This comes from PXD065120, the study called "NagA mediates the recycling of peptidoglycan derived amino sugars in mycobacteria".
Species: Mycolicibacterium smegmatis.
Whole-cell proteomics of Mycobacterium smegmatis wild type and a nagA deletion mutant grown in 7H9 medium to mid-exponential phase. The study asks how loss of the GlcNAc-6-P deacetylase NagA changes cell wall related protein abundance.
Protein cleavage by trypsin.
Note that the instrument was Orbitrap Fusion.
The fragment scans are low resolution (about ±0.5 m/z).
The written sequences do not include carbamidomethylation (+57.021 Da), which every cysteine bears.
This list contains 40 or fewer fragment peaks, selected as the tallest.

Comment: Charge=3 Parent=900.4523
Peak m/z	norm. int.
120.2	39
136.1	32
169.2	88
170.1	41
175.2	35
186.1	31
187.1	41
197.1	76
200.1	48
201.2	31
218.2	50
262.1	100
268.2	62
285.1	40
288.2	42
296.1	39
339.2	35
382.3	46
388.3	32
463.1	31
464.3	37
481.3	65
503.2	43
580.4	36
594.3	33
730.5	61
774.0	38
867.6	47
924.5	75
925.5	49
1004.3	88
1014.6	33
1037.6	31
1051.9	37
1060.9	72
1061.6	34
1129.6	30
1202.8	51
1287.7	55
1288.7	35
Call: VPVANVLGEEGEAFSYLGHNLAQER (99%)
Intensity explained: 57%
Cleavages seen: 11 of 24
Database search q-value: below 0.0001
Organism: Mycolicibacterium smegmatis
Fragment ions: y(1)+ = 175.2 | y(4)+ = 503.2 | y(6)+ = 730.5 | y(8)+ = 924.5 | y(9)+ = 1037.6 | y(11)+ = 1287.7 | y(18)++ = 1004.3 | y(19)++ = 1060.9 | y(22)++ = 1202.8 | b(2)+ = 197.1 | b(5)+ = 481.3 | b(6)+ = 580.4 | b(5)-NH3+ = 464.3 | a(2)+ = 169.2 | a(3)+ = 268.2 | y(7)+ or y(24)+++ = 867.6 | Imm-F = 120.2 | Imm-Y = 136.1 | y(8)+ M+1 = 925.5 | y(11)+ M+1 = 1288.7